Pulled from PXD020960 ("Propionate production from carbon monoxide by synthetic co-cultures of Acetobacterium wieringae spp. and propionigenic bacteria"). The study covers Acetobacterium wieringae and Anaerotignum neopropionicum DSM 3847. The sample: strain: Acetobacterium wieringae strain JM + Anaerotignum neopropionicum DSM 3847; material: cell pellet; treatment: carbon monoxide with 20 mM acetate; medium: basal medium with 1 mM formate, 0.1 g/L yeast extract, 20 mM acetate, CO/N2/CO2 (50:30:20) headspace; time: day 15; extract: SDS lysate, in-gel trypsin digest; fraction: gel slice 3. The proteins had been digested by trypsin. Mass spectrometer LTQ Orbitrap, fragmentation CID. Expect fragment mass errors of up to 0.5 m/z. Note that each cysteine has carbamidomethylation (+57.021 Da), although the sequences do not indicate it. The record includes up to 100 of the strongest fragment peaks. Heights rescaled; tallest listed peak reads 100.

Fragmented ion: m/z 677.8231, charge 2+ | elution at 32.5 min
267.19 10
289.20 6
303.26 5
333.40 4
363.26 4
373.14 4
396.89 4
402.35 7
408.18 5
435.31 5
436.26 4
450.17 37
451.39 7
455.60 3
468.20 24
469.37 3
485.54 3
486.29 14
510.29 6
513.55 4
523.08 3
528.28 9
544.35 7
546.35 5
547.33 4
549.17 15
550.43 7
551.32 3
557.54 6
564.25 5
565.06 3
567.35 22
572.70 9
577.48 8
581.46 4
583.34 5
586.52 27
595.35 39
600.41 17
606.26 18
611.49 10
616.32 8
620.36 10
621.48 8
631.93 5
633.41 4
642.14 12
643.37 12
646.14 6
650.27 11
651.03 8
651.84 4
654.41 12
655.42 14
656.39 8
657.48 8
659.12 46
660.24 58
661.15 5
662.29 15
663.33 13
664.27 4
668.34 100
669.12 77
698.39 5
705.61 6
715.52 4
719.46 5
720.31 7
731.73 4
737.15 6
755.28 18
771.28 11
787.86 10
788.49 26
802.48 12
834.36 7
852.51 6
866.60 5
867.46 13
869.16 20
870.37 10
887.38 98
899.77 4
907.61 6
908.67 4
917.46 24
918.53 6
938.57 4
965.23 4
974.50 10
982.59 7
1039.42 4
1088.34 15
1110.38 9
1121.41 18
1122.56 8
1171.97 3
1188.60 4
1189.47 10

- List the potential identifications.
  DEKLNGMVSNTF 99%

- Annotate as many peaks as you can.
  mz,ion
668.34,p-H2O++
887.38,b_8
595.35,b_11++
450.17,y_4-H2O
788.49,b_7
468.20,y_4 or b_4-H2O
567.35,y_5
869.16,y_8 or b_8-H2O
755.28,y_7
600.41,b_5
549.17,y_5-H2O
1088.34,b_10
486.29,b_4
771.28,b_7-NH3
974.50,b_9
620.36,y_11++
1189.47,b_11
267.19,y_2
1110.38,y_10
657.48,b_6
982.59,y_9
698.39,y_6
583.34,b_5-NH3
373.14,b_3

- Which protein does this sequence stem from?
  Flavin reductase (FXB42_07425, A0A5D0WNT1, Acetobacterium wieringae), residues 117 to 128; number of other genes with the same peptide: 2.